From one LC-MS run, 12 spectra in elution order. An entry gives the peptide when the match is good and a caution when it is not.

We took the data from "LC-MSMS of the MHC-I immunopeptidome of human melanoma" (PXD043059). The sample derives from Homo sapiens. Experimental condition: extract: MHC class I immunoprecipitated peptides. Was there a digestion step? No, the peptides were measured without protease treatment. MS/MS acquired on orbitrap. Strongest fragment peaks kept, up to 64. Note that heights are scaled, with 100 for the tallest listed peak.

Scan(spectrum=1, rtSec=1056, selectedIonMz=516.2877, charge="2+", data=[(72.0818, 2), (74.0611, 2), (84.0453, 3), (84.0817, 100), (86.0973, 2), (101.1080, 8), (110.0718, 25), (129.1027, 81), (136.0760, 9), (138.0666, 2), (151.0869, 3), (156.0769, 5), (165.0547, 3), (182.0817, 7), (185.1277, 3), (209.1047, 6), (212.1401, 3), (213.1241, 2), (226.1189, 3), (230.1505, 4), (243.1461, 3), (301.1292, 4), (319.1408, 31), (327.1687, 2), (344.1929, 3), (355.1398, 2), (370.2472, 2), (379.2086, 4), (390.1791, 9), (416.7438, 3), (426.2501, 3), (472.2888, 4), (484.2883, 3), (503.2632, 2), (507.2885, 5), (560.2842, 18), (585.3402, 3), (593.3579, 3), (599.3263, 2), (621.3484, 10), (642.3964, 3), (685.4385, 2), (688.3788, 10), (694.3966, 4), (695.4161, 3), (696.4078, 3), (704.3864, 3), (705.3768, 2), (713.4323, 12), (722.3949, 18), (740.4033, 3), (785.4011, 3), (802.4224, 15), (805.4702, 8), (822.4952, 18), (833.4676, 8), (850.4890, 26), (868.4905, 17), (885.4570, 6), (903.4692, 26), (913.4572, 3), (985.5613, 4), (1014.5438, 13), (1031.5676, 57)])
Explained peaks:
| m/z | ion |
|---|---|
| 182.0817 | y1 +Y |
| 319.1408 | y2 +H |
| 390.1791 | y3 +A |
| 503.2632 | y4 +L |
| 560.2842 | y5 +G |
| 688.3788 | y6 +K |
| 802.4224 | y7 +N |
| 903.4692 | y8 +T |
| 230.1505 | b2 +KT |
| 344.1929 | b3 +N |
| 472.2888 | b4 +K |
| 642.3964 | b6 +GL |
| 713.4323 | b7 +A |
| 850.4890 | b8 +H |
| 301.1292 | y2-H2O |
| 785.4011 | y7-NH3 |
| 885.4570 | y8-H2O |
| 212.1401 | b2-H2O |
| 213.1241 | b2-NH3 |
| 327.1687 | b3-NH3 |
| 695.4161 | b7-H2O |
| 696.4078 | b7-NH3 |
| 833.4676 | b8-NH3 |
| 416.7438 | b8-H2O²⁺ |
| 101.1080 | a1 |
| 685.4385 | a7 |
| 822.4952 | a8 |
| 1031.5676 | p |
| 370.2472 | internal-KGLA |
| 379.2086 | internal-GLAH |
| 74.0611 | imm. T |
| 84.0817 | imm. K-NH3 |
| 86.0973 | imm. L/I |
| 110.0718 | imm. H |
| 136.0760 | imm. Y |
Sequence: KTNKGLAHY
Assignment confidence: confident, 99%
Taxon: Homo sapiens

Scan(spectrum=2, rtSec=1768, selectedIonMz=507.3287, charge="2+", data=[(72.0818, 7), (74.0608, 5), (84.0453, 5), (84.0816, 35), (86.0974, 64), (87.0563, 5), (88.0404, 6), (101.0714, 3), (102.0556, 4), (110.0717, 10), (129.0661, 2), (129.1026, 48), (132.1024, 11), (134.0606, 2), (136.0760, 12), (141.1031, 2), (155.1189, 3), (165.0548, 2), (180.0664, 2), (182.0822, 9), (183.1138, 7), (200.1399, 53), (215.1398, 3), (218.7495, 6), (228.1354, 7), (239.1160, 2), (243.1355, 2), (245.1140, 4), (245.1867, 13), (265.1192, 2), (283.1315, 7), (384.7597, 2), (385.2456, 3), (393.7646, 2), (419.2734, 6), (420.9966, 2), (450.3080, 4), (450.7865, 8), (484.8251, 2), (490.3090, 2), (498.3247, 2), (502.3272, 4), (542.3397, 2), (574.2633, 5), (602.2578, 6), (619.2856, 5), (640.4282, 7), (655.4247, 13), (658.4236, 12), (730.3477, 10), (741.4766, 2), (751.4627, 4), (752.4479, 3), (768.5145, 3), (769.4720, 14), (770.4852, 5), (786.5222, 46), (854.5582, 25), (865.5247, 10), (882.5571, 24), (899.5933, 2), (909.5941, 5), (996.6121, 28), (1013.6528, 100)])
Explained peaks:
| m/z | ion |
|---|---|
| 132.1024 | y1 +L |
| 245.1867 | y2 +I |
| 502.3272 | y4 +KE |
| 658.4236 | y5 +R |
| 786.5222 | y6 +K |
| 393.7646 | y6²⁺ |
| 450.3080 | y7²⁺ +L |
| 228.1354 | b2 +NL |
| 640.4282 | b5 +KRK |
| 769.4720 | b6 +E |
| 882.5571 | b7 +I |
| 768.5145 | y6-H2O |
| 384.7597 | y6-H2O²⁺ |
| 751.4627 | b6-H2O |
| 752.4479 | b6-NH3 |
| 865.5247 | b7-NH3 |
| 87.0563 | a1 |
| 200.1399 | a2 |
| 741.4766 | a6 |
| 854.5582 | a7 |
| 498.3247 | p-H2O²⁺ |
| 1013.6528 | p |
| 215.1398 | internal-EI-CO |
| 243.1355 | internal-EI |
| 542.3397 | internal-KRKE |
| 84.0453 | imm. E-H2O |
| 84.0816 | imm. K-NH3 |
| 86.0974 | imm. L/I |
| 102.0556 | imm. E |
Sequence: NLKRKEIL
Assignment confidence: confident, 99%
Taxon: Homo sapiens

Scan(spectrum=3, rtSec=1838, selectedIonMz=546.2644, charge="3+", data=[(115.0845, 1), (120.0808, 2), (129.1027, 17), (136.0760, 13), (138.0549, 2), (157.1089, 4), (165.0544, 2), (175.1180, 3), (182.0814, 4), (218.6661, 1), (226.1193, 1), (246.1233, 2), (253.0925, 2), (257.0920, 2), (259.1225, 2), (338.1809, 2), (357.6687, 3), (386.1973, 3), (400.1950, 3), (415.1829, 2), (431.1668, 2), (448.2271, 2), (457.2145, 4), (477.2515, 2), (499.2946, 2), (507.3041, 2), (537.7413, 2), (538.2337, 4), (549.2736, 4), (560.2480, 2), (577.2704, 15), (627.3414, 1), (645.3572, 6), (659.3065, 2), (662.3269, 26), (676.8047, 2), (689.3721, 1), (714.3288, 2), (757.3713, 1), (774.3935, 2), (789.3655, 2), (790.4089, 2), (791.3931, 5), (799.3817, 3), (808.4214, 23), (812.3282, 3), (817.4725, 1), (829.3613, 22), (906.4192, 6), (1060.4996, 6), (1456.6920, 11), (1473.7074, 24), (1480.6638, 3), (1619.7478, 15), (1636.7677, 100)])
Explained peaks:
| m/z | ion |
|---|---|
| 182.0814 | y1 +Y |
| 338.1809 | y2 +R |
| 808.4214 | y5 +QWR |
| 1060.4996 | y7 +HD |
| 676.8047 | y9²⁺ +YE |
| 1480.6638 | y10 +Q |
| 448.2271 | b3 +RQY |
| 577.2704 | b4 +E |
| 714.3288 | b5 +H |
| 357.6687 | b5²⁺ |
| 829.3613 | b6 +D |
| 415.1829 | b6²⁺ |
| 477.2515 | y3-NH3 |
| 791.3931 | y5-NH3 |
| 906.4192 | y6-NH3 |
| 560.2480 | b4-NH3 |
| 812.3282 | b6-NH3 |
| 549.2736 | a4 |
| 1636.7677 | p |
| 627.3414 | internal-QWRR |
| 136.0760 | imm. Y |
Sequence: RQYEHDQWRRY
Assignment confidence: confident, 99%
Taxon: Homo sapiens

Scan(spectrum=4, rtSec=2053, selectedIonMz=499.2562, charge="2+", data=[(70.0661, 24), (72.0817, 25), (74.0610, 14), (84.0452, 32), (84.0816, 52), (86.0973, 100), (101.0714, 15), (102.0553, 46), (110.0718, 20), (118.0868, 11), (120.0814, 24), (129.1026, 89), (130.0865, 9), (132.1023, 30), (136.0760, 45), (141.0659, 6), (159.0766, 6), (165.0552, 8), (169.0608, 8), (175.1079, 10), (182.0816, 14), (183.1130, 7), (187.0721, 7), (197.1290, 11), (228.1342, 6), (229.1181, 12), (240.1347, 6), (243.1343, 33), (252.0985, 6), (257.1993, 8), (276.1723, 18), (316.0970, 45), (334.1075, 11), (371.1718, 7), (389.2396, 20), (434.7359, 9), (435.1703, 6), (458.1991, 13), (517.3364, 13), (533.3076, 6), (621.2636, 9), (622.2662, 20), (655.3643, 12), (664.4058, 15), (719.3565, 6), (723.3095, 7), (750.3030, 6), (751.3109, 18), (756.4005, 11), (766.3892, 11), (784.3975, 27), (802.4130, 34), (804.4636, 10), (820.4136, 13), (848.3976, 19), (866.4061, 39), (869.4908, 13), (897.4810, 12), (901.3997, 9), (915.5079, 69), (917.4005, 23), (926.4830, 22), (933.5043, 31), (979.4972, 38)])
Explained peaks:
| m/z | ion |
|---|---|
| 132.1023 | y1 +L |
| 389.2396 | y3 +KE |
| 517.3364 | y4 +K |
| 664.4058 | y5 +F |
| 434.7359 | y7²⁺ +GM[Oxidation] |
| 187.0721 | b2 +EG |
| 334.1075 | b3 +M[Oxidation] |
| 866.4061 | b7 |
| 243.1343 | y2-H2O |
| 804.4636 | y7-CH4SO |
| 169.0608 | b2-H2O |
| 316.0970 | b3-H2O |
| 719.3565 | b6-H2O |
| 802.4130 | b7-CH4SO |
| 848.3976 | b7-H2O |
| 102.0553 | a1 |
| 159.0766 | a2 |
| 533.3076 | internal-FKKE |
| 84.0452 | imm. E-H2O |
| 84.0816 | imm. K-NH3 |
| 86.0973 | imm. L/I |
| 120.0814 | imm. F |
Sequence: EGM[Oxidation]FKKEL
Assignment confidence: confident, 99%
Taxon: Homo sapiens

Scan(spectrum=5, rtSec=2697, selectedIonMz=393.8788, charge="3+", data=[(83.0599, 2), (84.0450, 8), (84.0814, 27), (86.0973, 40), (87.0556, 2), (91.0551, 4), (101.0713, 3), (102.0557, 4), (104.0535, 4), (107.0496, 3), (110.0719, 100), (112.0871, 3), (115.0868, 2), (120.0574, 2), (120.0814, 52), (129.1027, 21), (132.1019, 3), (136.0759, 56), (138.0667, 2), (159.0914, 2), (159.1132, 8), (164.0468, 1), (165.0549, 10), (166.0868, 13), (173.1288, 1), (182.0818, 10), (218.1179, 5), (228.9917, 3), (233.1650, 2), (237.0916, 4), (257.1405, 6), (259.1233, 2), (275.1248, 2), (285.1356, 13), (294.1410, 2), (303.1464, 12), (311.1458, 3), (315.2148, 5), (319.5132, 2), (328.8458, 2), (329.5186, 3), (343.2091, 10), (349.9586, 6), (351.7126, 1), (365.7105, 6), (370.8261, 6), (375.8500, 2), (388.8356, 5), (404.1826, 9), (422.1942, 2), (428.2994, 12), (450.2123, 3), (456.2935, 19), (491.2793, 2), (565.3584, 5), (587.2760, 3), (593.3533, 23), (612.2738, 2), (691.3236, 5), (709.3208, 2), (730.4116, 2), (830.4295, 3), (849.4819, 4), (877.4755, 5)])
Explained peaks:
| m/z | ion |
|---|---|
| 166.0868 | y1 +F |
| 303.1464 | y2 +H |
| 450.2123 | y3 +F |
| 587.2760 | y4 +H |
| 294.1410 | y4²⁺ |
| 343.2091 | b3 +RSV |
| 456.2935 | b4 +L |
| 593.3533 | b5 +H |
| 730.4116 | b6 +H |
| 365.7105 | b6²⁺ |
| 877.4755 | b7 +F |
| 285.1356 | y2-H2O |
| 315.2148 | a3 |
| 428.2994 | a4 |
| 565.3584 | a5 |
| 849.4819 | a7 |
| 275.1248 | internal-HH |
| 422.1942 | internal-HHF |
| 86.0973 | imm. L/I |
| 110.0719 | imm. H |
| 112.0871 | imm. R-NH3 |
| 120.0814 | imm. F |
Sequence: RSVLHHFHF
Assignment confidence: confident, 99%
Taxon: Homo sapiens

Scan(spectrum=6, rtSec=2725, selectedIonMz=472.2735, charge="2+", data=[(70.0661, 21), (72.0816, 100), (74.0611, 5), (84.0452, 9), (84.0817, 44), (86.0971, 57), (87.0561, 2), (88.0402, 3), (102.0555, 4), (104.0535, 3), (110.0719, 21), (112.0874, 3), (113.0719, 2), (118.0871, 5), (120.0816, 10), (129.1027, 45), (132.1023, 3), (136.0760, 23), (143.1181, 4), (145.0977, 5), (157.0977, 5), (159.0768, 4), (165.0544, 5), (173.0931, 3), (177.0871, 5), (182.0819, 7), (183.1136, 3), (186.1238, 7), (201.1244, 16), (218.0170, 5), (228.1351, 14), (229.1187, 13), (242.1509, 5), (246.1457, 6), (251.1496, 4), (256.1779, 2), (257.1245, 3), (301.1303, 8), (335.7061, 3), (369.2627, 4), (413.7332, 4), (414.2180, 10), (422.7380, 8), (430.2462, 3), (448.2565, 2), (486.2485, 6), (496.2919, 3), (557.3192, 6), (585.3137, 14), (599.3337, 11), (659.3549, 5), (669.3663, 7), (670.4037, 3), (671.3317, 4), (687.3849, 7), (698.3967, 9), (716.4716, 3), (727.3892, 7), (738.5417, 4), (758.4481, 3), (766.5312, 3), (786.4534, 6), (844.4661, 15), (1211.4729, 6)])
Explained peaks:
| m/z | ion |
|---|---|
| 118.0871 | y1 +V |
| 246.1457 | y2 +Q |
| 496.2919 | y4 +HI |
| 659.3549 | y5 +Y |
| 844.4661 | y7 +GK |
| 422.7380 | y7²⁺ |
| 157.0977 | b2 +VG |
| 448.2565 | b4 +KY |
| 585.3137 | b5 +H |
| 698.3967 | b6 +I |
| 413.7332 | b7²⁺ +Q |
| 228.1351 | y2-H2O |
| 229.1187 | y2-NH3 |
| 414.2180 | y7-NH3²⁺ |
| 430.2462 | b4-H2O |
| 129.1027 | a2 |
| 557.3192 | a5 |
| 670.4037 | a6 |
| 186.1238 | internal-GK |
| 242.1509 | internal-IQ |
| 251.1496 | internal-HI |
| 301.1303 | internal-YH |
| 486.2485 | internal-GKYH |
| 72.0816 | imm. V |
| 84.0452 | imm. Q-NH3 |
| 84.0817 | imm. K-NH3 |
| 86.0971 | imm. L/I |
| 110.0719 | imm. H |
| 136.0760 | imm. Y |
Sequence: VGKYHIQV
Assignment confidence: confident, 99%
Taxon: Homo sapiens

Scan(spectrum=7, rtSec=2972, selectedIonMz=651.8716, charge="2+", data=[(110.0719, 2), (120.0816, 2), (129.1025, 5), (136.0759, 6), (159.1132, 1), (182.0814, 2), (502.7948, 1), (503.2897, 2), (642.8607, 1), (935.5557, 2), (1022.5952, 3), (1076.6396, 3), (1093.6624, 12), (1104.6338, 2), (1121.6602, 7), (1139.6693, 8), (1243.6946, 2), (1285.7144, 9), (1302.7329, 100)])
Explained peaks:
| m/z | ion |
|---|---|
| 182.0814 | y1 +Y |
| 935.5557 | b7 |
| 1022.5952 | b8 +S |
| 1121.6602 | b9 +V |
| 502.7948 | b8-H2O²⁺ |
| 503.2897 | b8-NH3²⁺ |
| 1104.6338 | b9-NH3 |
| 1093.6624 | a9 |
| 642.8607 | p-H2O²⁺ |
| 1302.7329 | p |
| 120.0816 | imm. F |
| 136.0759 | imm. Y |
Sequence: RIRAKFYSVY
Assignment confidence: probable, 90%
Taxon: Homo sapiens

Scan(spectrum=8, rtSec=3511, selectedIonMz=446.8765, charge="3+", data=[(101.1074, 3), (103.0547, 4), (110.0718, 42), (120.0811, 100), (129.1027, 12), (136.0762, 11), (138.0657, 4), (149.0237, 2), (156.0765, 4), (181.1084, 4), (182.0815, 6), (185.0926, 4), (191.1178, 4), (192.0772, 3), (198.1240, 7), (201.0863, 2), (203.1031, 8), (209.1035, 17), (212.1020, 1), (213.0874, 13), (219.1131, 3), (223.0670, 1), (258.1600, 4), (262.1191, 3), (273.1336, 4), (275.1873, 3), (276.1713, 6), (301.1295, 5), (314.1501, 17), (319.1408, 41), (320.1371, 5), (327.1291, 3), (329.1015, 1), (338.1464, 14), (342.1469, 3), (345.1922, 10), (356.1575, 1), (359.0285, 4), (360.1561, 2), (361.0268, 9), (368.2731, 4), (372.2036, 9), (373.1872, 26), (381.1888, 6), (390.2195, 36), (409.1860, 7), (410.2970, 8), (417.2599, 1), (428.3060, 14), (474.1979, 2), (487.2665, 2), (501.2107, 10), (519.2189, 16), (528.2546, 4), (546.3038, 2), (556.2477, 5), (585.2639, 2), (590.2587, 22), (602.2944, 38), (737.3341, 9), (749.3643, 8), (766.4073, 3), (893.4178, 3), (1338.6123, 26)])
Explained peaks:
| m/z | ion |
|---|---|
| 182.0815 | y1 +Y |
| 319.1408 | y2 +H |
| 519.2189 | y4 +EA |
| 590.2587 | y5 +A |
| 737.3341 | y6 +F |
| 276.1713 | b2 +KF |
| 487.2665 | b4 +NP |
| 602.2944 | b5 +D |
| 749.3643 | b6 +F |
| 301.1295 | y2-H2O |
| 501.2107 | y4-H2O |
| 258.1600 | b2-H2O |
| 372.2036 | b3-H2O |
| 373.1872 | b3-NH3 |
| 585.2639 | b5-NH3 |
| 101.1074 | a1 |
| 1338.6123 | p |
| 181.1084 | internal-AH-CO |
| 185.0926 | internal-PD-CO |
| 191.1178 | internal-FA-CO |
| 201.0863 | internal-AE |
| 209.1035 | internal-AH |
| 212.1020 | internal-NP |
| 213.0874 | internal-PD |
| 219.1131 | internal-FA |
| 262.1191 | internal-FN |
| 320.1371 | internal-EAH-H2O |
| 327.1291 | internal-NPD |
| 338.1464 | internal-EAH |
| 360.1561 | internal-PDF |
| 409.1860 | internal-AEAH |
| 474.1979 | internal-FNPD |
| 110.0718 | imm. H |
| 120.0811 | imm. F |
| 136.0762 | imm. Y |
Sequence: KFNPDFAEAHY
Assignment confidence: confident, 99%
Taxon: Homo sapiens

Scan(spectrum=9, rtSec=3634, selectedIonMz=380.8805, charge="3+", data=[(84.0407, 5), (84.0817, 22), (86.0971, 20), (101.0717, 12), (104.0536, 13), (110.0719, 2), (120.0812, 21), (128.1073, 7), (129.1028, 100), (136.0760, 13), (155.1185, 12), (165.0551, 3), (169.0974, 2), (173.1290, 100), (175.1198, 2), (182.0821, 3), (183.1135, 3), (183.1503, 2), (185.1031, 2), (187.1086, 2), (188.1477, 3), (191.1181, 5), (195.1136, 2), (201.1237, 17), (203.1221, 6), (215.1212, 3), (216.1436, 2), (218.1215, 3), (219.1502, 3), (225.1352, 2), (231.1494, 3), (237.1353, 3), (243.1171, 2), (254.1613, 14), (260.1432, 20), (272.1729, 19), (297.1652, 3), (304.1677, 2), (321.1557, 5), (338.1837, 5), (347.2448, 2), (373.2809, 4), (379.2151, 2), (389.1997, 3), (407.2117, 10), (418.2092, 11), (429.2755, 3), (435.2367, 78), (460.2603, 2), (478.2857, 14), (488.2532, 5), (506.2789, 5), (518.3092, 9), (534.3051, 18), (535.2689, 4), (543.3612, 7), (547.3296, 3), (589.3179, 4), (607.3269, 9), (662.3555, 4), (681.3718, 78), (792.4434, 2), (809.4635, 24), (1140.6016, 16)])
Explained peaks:
| m/z | ion |
|---|---|
| 182.0821 | y1 +Y |
| 338.1837 | y2 +R |
| 435.2367 | y3 +P |
| 218.1215 | y3²⁺ |
| 534.3051 | y4 +V |
| 681.3718 | y5 +F |
| 809.4635 | y6 +K |
| 201.1237 | b2 +TV |
| 460.2603 | b4 +MK |
| 607.3269 | b5 +F |
| 304.1677 | b5²⁺ |
| 321.1557 | y2-NH3 |
| 418.2092 | y3-NH3 |
| 792.4434 | y6-NH3 |
| 183.1135 | b2-H2O |
| 589.3179 | b5-H2O |
| 173.1290 | a2 |
| 254.1613 | internal-PR |
| 260.1432 | internal-MK |
| 407.2117 | internal-MKF |
| 506.2789 | internal-VMKF |
| 84.0817 | imm. K-NH3 |
| 104.0536 | imm. M |
| 120.0812 | imm. F |
| 136.0760 | imm. Y |
Sequence: TVMKFVPRY
Assignment confidence: confident, 99%
Taxon: Homo sapiens

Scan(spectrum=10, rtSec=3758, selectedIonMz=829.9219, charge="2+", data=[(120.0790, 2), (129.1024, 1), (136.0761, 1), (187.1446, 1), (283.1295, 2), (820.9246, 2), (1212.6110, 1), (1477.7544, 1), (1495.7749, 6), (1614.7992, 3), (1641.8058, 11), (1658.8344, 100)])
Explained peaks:
| m/z | ion |
|---|---|
| 283.1295 | y2 +TY |
| 1477.7544 | b13 |
| 1212.6110 | b11-NH3 |
| 820.9246 | p-H2O²⁺ |
| 1658.8344 | p |
| 120.0790 | imm. F |
| 136.0761 | imm. Y |
Sequence: RVMQIGSRETAFTY
Assignment confidence: possible, 60%

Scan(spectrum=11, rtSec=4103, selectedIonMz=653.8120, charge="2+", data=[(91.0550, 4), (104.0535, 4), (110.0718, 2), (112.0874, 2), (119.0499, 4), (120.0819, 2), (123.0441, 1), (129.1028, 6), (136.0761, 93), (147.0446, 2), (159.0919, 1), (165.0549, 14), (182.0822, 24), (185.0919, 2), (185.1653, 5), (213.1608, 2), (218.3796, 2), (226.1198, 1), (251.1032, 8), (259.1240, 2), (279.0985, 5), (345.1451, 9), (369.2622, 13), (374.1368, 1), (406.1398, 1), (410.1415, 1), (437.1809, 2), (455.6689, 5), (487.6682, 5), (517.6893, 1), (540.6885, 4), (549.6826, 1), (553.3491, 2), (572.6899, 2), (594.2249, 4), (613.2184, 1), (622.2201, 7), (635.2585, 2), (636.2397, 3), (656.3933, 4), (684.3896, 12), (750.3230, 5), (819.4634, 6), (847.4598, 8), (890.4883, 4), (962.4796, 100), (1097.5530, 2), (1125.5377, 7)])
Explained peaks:
| m/z | ion |
|---|---|
| 182.0822 | y1 +Y |
| 345.1451 | y2 +Y |
| 213.1608 | b2 +LV |
| 369.2622 | b3 +R |
| 553.3491 | b5 +PS |
| 684.3896 | b6 +M |
| 847.4598 | b7 +Y |
| 962.4796 | b8 +D |
| 1125.5377 | b9 +Y |
| 185.1653 | a2 |
| 656.3933 | a6 |
| 819.4634 | a7 |
| 1097.5530 | a9 |
| 185.0919 | internal-PS |
| 251.1032 | internal-YD-CO |
| 279.0985 | internal-YD |
| 410.1415 | internal-MYD |
| 594.2249 | internal-PSMYD |
| 104.0535 | imm. M |
| 112.0874 | imm. R-NH3 |
| 136.0761 | imm. Y |
Sequence: LVRPSMYDYY
Assignment confidence: confident, 99%
Taxon: Homo sapiens

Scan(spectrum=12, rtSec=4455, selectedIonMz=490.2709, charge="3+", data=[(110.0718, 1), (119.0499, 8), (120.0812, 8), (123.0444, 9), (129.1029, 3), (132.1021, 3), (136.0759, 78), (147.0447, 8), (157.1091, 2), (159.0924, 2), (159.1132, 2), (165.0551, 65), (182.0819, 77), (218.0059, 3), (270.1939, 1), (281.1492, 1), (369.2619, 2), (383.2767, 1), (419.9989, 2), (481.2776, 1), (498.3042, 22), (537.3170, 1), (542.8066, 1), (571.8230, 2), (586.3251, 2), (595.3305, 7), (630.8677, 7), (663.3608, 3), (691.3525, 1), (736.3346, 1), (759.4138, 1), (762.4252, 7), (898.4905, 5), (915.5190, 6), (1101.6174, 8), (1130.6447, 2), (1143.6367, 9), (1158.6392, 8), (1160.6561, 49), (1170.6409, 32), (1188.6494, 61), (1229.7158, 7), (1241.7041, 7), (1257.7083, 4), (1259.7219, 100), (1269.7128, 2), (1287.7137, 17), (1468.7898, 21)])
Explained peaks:
| m/z | ion |
|---|---|
| 182.0819 | y1 +Y |
| 281.1492 | y2 +V |
| 270.1939 | b2 +RL |
| 383.2767 | b3 +L |
| 498.3042 | b4 +D |
| 759.4138 | b6 +FN |
| 915.5190 | b7 +R |
| 1101.6174 | b9 +VS |
| 1188.6494 | b10 +S |
| 1287.7137 | b11 +V |
| 481.2776 | b4-NH3 |
| 898.4905 | b7-NH3 |
| 542.8066 | b9-NH3²⁺ |
| 1170.6409 | b10-H2O |
| 1269.7128 | b11-H2O |
| 1160.6561 | a10 |
| 1259.7219 | a11 |
| 1468.7898 | p |
| 120.0812 | imm. F |
| 136.0759 | imm. Y |
Sequence: RLLDFNRVSSVY
Assignment confidence: confident, 99%
Taxon: Homo sapiens